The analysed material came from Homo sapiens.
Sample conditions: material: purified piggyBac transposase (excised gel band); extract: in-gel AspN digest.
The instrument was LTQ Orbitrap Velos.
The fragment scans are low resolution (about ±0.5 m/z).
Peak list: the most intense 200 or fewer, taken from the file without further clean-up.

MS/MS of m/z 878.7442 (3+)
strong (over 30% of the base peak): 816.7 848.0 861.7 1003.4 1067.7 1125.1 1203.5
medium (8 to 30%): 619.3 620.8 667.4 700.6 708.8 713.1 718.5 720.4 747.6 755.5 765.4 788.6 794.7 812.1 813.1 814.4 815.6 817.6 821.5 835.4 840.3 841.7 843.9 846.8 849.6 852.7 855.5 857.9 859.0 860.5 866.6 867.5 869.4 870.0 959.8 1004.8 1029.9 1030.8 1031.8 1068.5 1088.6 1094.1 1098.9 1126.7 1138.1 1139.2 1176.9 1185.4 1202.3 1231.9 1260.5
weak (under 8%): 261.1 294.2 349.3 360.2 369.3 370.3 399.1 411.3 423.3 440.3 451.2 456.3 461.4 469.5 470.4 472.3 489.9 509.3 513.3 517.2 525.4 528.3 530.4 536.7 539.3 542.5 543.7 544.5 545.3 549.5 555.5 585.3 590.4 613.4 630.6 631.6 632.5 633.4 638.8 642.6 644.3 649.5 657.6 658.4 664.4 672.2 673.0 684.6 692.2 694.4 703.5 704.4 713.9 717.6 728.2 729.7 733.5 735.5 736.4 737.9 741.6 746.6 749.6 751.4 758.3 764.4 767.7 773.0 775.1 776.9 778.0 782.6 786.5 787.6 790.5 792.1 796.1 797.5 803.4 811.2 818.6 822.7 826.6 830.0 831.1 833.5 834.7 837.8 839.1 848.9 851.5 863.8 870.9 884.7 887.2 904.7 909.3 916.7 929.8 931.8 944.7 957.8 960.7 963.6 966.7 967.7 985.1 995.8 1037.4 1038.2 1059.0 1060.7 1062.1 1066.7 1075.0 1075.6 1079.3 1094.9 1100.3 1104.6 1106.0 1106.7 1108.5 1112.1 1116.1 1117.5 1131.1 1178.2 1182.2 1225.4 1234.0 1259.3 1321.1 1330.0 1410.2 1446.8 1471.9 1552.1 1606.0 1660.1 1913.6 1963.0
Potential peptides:
* DASINESTGKPQMVM[Oxidation]YYNQTKGGV (0.60)
* DASINESTGKPQM[Oxidation]VMYYNQTKGGV (0.40)
Localization is not certain.
Fragment ions, taking the likeliest candidate:
461.4 → y5
703.5 → y7
794.7 → b15-18^2
816.7 → y14^2
866.6 → y8
959.8 → y17^2
1003.4 → y18^2 or b10
1067.7 → y19^2
1138.1 → b20^2
1176.9 → y10
1202.3 → b21^2
1260.5 → y23^2